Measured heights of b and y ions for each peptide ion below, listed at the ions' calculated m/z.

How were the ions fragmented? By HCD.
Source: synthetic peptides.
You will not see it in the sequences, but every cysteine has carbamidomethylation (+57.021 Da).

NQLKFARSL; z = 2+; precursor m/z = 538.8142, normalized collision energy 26
219.134: 3.0 [y2]
243.109: 100.0 [b2]
356.193: 40.0 [b3]
361.221: 3.0 [y6 2+]
375.235: 8.0 [y3]
417.763: 11.0 [y7 2+]
429.751: 14.0 [b7 2+]
446.272: 21.0 [y4]
481.793: 17.0 [y8 2+]
484.288: 3.0 [b4]
593.341: 82.0 [y5]
631.356: 6.0 [b5]
702.393: 2.0 [b6]
721.436: 67.0 [y6]
834.520: 58.0 [y7]

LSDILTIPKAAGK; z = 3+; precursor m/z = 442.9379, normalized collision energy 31
147.113: 10.0 [y1]
201.123: 51.0 [b2]
204.134: 5.0 [y2]
275.171: 5.0 [y3]
286.182: 14.0 [y6 2+]
316.150: 37.0 [b3]
342.724: 2.0 [y7 2+]
346.208: 9.0 [y4]
393.248: 4.0 [y8 2+]
429.234: 7.0 [b4]
449.790: 16.0 [y9 2+]
474.303: 4.0 [y5]
506.332: 6.0 [y10 2+]
571.356: 100.0 [y6]
607.361: 21.0 [y12 2+]
643.366: 1.0 [b6]
684.440: 22.0 [y7]
785.488: 57.0 [y8]
898.572: 28.0 [y9]
1011.656: 1.0 [y10]

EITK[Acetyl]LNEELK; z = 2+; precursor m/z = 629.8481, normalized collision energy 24
147.113: 15.0 [y1]
243.134: 17.0 [b2]
260.197: 9.0 [y2]
344.182: 3.0 [b3]
389.239: 6.0 [y3]
458.261: 9.0 [y7 2+]
508.785: 100.0 [y8 2+]
514.287: 5.0 [b4]
518.282: 9.0 [y4]
565.327: 4.0 [y9 2+]
627.371: 4.0 [b5]
632.325: 57.0 [y5]
745.409: 67.0 [y6]
915.515: 25.0 [y7]
999.499: 1.0 [b8]
1016.562: 54.0 [y8]
1112.583: 1.0 [b9]

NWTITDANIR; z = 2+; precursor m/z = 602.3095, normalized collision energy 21
175.119: 2.0 [y1]
301.130: 63.0 [b2]
402.177: 14.0 [b3]
402.246: 3.0 [y3]
473.283: 6.0 [y4]
515.261: 5.0 [b4]
545.288: 8.0 [y9 2+]
588.310: 12.0 [y5]
616.309: 3.0 [b5]
689.358: 50.0 [y6]
731.336: 1.0 [b6]
802.442: 38.0 [y7]
903.489: 100.0 [y8]

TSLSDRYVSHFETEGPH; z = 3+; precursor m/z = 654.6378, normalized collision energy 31
156.077: 100.0 [y1]
189.087: 35.0 [b2]
253.130: 48.0 [y2]
302.171: 3.0 [b3]
310.151: 59.0 [y3]
330.669: 2.0 [b6 2+]
389.203: 2.0 [b4]
408.680: 3.0 [y7 2+]
412.201: 3.0 [b7 2+]
439.194: 12.0 [y4]
477.209: 35.0 [y8 2+]
504.230: 3.0 [b5]
520.725: 12.0 [y9 2+]
540.241: 43.0 [y5]
570.259: 2.0 [y10 2+]
573.781: 46.0 [b10 2+]
647.315: 26.0 [b11 2+]
651.791: 2.0 [y11 2+]
660.331: 6.0 [b6]
669.284: 50.0 [y6]
711.836: 30.0 [b12 2+]
729.842: 11.0 [y12 2+]
762.360: 13.0 [b13 2+]
787.355: 6.0 [y13 2+]
816.352: 73.0 [y7]
823.394: 13.0 [b7]
826.881: 10.0 [b14 2+]
830.871: 34.0 [y14 2+]
855.392: 38.0 [b15 2+]
887.413: 34.0 [y15 2+]
903.918: 6.0 [b16 2+]
922.463: 23.0 [b8]
930.929: 18.0 [y16 2+]
953.411: 9.0 [y8]
1009.495: 51.0 [b9]
1040.443: 9.0 [y9]
1146.554: 10.0 [b10]
1293.622: 2.0 [b11]

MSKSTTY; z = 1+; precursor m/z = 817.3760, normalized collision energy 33
182.081: 5.0 [y1]
219.080: 17.0 [b2]
283.129: 24.0 [y2]
347.175: 52.0 [b3]
434.207: 100.0 [b4]
471.209: 5.0 [y4]
535.254: 36.0 [b5]
599.304: 54.0 [y5]
636.302: 28.0 [b6]
686.336: 19.0 [y6]

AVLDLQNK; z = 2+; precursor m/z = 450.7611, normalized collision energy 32
147.113: 11.0 [y1]
171.113: 61.0 [b2]
261.156: 42.0 [y2]
284.197: 2.0 [b3]
365.708: 3.0 [y6 2+]
389.214: 12.0 [y3]
399.224: 2.0 [b4]
502.298: 48.0 [y4]
617.325: 57.0 [y5]
730.409: 100.0 [y6]
829.478: 3.0 [y7]